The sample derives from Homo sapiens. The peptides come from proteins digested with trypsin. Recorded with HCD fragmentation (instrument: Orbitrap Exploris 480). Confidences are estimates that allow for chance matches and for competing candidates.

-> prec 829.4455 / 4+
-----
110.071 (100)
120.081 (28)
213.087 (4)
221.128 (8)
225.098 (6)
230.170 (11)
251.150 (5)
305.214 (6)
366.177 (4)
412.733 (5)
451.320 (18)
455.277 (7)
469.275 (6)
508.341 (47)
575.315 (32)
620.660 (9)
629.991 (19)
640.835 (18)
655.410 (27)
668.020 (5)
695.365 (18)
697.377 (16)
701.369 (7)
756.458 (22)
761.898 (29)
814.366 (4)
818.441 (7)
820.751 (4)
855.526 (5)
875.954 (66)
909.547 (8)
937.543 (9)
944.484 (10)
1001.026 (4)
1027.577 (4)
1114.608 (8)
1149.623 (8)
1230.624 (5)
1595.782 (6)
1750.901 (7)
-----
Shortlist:
  [+304.2071]-RFESIPDMLELDHLTVSGDVTFGK[+304.2071]	confident
Taxon: Homo sapiens
Precursor neutral mass: 3313.753 Da
What each peak is:
-----
110.071 (100) = imm. H
120.081 (28) = imm. F
213.087 (4) = int(PD)
221.128 (8) = ?
225.098 (6) = ?
230.170 (11) = ?
251.150 (5) = int(HL)
305.214 (6) = cleaved tag
366.177 (4) = int(LDH)
412.733 (5) = b4 2+
451.320 (18) = y1
455.277 (7) = ?
469.275 (6) = b5 2+
508.341 (47) = y2
575.315 (32) = b7 2+
620.660 (9) = ?
629.991 (19) = b13 3+
640.835 (18) = b8 2+
655.410 (27) = y3
668.020 (5) = ?
695.365 (18) = ?
697.377 (16) = b9 2+
701.369 (7) = b15 3+
756.458 (22) = y4
761.898 (29) = b10 2+
814.366 (4) = ?
818.441 (7) = b11 2+
820.751 (4) = b19 3+
855.526 (5) = y5
875.954 (66) = b12 2+
909.547 (8) = a5
937.543 (9) = b5
944.484 (10) = b13 2+
1001.026 (4) = b14 2+
1027.577 (4) = y7
1114.608 (8) = y8
1149.623 (8) = b7
1230.624 (5) = b19 2+
1595.782 (6) = ?
1750.901 (7) = b12
-----